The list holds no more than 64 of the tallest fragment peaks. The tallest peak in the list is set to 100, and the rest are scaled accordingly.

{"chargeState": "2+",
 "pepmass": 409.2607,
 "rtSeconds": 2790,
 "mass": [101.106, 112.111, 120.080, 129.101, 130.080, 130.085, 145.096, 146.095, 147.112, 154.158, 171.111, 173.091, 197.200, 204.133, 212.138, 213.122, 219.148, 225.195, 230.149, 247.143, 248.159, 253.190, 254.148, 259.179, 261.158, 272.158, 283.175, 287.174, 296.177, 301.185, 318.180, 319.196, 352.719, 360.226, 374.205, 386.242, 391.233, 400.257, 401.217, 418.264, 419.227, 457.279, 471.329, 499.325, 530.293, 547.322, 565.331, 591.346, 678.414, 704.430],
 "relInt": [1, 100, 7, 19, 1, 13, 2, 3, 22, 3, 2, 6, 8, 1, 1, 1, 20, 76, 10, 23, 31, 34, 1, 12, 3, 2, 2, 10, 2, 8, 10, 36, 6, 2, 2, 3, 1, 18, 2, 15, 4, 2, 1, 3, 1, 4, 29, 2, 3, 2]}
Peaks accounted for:
y1: 147.112
y2: 248.159
y3: 319.196
y4: 418.264
y5: 565.331
y6: 678.414
b2: 253.190
b3: 400.257
b4: 499.325
y1-18: 129.101
y1-17: 130.085
y2-18: 230.149
y3-18: 301.185
y5-18: 547.322
a1: 112.111
a2: 225.195
a4: 471.329
AT-28 internal: 145.096
VA internal: 171.111
AT internal: 173.091
FV-28 internal: 219.148
FV internal: 247.143
VAT-18 internal: 254.148
LF internal: 261.158
VAT internal: 272.158
FVA internal: 318.180
LFV internal: 360.226
FVAT internal: 419.227
immonium K: 101.106
immonium F: 120.080
Candidate sequences: {"[Delta:H(2)C(2)]-ILFVATK": "probable"}
Theoretical neutral mass: 816.5109 Da; Bonds covered: 6 of 6; Protein match: Small ribosomal subunit protein uS2 (rpsB, A5FJG9); Neutral mass: 816.507 Da; Order taken from the database: none

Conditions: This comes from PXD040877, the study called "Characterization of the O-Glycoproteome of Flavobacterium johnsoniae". The analysed material came from Flavobacterium johnsoniae UW101. Conditions of this sample: strain: UW101; material: soluble fraction; extract: SDS-PAGE gel bands, trypsin digest. The digesting enzyme was trypsin. Measurements were performed with Orbitrap Fusion Lumos as the instrument.